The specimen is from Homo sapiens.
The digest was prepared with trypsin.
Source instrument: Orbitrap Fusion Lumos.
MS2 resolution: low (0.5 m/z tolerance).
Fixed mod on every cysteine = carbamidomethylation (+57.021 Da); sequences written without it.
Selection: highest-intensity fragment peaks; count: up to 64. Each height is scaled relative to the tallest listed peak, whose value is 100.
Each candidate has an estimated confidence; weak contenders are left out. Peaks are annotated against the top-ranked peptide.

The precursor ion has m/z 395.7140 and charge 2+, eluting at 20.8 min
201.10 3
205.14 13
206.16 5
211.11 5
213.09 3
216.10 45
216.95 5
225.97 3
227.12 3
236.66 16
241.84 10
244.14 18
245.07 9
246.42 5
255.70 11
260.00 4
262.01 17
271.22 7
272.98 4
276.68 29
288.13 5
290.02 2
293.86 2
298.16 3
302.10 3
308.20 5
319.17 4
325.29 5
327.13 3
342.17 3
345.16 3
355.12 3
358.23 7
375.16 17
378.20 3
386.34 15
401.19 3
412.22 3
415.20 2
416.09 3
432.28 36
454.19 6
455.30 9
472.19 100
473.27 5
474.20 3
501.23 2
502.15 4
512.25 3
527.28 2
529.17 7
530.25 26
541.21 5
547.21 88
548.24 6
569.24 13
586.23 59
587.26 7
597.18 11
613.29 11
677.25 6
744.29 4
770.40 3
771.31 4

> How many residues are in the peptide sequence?
The peptide has 8 residues.

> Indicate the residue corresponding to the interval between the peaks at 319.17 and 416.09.
The match is proline (P): gap 96.92, residue mass 97.05.

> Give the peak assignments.
262.01 (y2 +SR); 319.17 (y3 +G); 416.09 (y4 +P); 530.25 (y6 +GG); 677.25 (y7 +F); 375.16 (b4); 472.19 (b5 +P); 529.17 (b6 +G); 244.14 (y2-H2O); 302.10 (y3-NH3); 512.25 (y6-H2O); 454.19 (b5-H2O); 501.23 (a6)

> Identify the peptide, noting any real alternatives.
LFGGPGSR (0.99)

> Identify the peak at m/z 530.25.
Assignment for m/z 530.25: y6, i.e. the last 6 residues (GGPGSR), charge 1+.

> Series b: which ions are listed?
b4, b5 and b6.

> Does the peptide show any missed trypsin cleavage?
Missed sites: 0.

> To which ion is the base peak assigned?
The m/z 472.19 peak is b5, meaning the first 5 residues (LFGGP), charge 1+.